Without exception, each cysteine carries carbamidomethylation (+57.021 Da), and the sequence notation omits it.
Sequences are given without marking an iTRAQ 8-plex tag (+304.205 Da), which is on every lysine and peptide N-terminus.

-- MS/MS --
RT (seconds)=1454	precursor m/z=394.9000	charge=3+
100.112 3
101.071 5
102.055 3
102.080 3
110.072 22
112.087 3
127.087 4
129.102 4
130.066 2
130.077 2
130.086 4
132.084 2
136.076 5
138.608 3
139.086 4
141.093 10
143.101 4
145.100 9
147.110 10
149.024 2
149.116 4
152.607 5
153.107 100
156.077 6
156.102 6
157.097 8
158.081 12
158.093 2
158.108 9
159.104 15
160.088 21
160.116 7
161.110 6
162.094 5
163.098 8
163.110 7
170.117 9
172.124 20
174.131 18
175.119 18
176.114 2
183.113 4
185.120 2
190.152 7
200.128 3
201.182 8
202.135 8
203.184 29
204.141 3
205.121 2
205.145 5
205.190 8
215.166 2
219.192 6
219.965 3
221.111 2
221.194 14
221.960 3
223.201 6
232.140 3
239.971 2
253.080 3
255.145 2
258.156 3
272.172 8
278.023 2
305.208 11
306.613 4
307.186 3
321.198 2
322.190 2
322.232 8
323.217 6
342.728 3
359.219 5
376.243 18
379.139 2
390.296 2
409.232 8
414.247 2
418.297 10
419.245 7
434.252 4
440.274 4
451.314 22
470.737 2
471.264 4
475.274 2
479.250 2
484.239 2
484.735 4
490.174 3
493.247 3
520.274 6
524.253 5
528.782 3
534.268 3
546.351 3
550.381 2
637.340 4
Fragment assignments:
ion	m/z
y1	175.119
y2	272.172
y3	409.232
y3++	205.121
y4	524.253
y5	637.340
b1	418.297
b2	546.351
y1-NH3	158.093
y2-NH3	255.145
a1	390.296
imm Q	101.071
imm H	110.072
imm R-NH3	112.087
Match: LQIDHPR, probability 0.90
Modifications: only the fixed ones; Chemical formula: C45[13C]7H87N16[15N]O14; Calculated monoisotopic mass: 1181.6824 Da; Precursor mass error: -3.5 ppm; Matched intensity: 13%; Backbone bonds with an ion: 6 of 6; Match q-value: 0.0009; Protein: Putative testis-expressed sequence 2 protein-like isoform X1 (C7M84_019253, A0A3R7SIV3); Residues: 451-457; Species: Penaeus vannamei; Neutral mass: 1181.678 Da; Order not shown by the fragments: none

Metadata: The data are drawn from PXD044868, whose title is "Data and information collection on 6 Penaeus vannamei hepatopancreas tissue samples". Organism of origin: Penaeus vannamei. The proteins were cleaved with trypsin. What were the spectra measured on? Q Exactive HF.